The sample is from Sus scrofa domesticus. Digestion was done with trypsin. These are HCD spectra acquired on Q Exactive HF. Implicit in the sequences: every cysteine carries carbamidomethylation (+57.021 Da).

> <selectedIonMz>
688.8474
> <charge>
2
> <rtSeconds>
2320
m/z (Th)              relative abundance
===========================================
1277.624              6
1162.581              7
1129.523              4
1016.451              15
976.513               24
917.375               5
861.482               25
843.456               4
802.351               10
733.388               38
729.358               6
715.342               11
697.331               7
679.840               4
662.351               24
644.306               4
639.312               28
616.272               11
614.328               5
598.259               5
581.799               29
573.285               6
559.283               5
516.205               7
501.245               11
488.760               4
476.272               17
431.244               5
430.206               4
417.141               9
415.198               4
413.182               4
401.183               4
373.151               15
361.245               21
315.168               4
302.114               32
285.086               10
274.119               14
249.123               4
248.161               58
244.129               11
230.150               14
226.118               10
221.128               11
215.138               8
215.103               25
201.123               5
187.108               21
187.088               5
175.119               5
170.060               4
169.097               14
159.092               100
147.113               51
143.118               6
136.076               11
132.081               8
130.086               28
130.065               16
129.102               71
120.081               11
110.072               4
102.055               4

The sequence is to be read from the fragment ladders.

The neutral mass of the precursor (m/z 688.8474, 2+) is 1375.680 Da.

y series, reading in from the C-terminus, initial value water plus a proton (19.018):
y1 147.113: +128.095 = K
y2 248.161: +101.048 = T
y3 361.245: +113.084 = L/I
y4 476.272: +115.027 = D
y5 662.351: +186.079 = W
y6 733.388: +71.037 = A
y7 861.482: +128.094 = K
y8 976.513: +115.031 = D
y9 1162.581: +186.068 = W
y10 1277.624: +115.043 = D
MH+ - last y ion: 99.06 = V

Start at 1.007 (a proton) and follow the b series from the N-terminus:
b2 215.103: +214.096 = tentatively D + V, order unknown
b3 401.183: +186.080 = W
b4 516.205: +115.022 = D
b5 644.306: +128.101 = K
b6 715.342: +71.036 = A
b8 1016.451: +301.109 = tentatively D + W, order unknown
b9 1129.523: +113.072 = L/I
The gap from the last b ion to the whole peptide (MH+, less water) is 229.15, which corresponds to tentatively K + T, order unknown

The matched peptide is VDWDKAWDITK, calculated mass 1375.677 Da. The mass differences alone cannot distinguish L from I.

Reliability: near certain, 99%
Matched peaks: y1-H2O+ 129.102 | y1-NH3+ 130.086 | y1+ 147.113 | imm(W) 159.092 | a2+ 187.108 | b2+ 215.103 | int. IT 215.138 | y2-H2O+ 230.150 | int. DK 244.129 | y2+ 248.161 | int. DW-CO 274.119 | int. DW 302.114 | int. DKA 315.168 | y3+ 361.245 | int. AWD 373.151 | b3+ 401.183 | int. WDI 415.198 | int. DWD 417.141 | int. WDK 430.206 | y7++ 431.244 | y4+ 476.272 | y8++ 488.760 | int. WDKA 501.245 | b4+ 516.205 | y9-NH3++ 573.285 | y9++ 581.799 | y10++ 639.312 | b5+ 644.306 | y5+ 662.351 | parent-H2O++ 679.840 | b6-H2O+ 697.331 | b6+ 715.342 | y6+ 733.388 | y7+ 861.482 | y8+ 976.513 | b8+ 1016.451 | b9+ 1129.523 | y9+ 1162.581 | y10+ 1277.624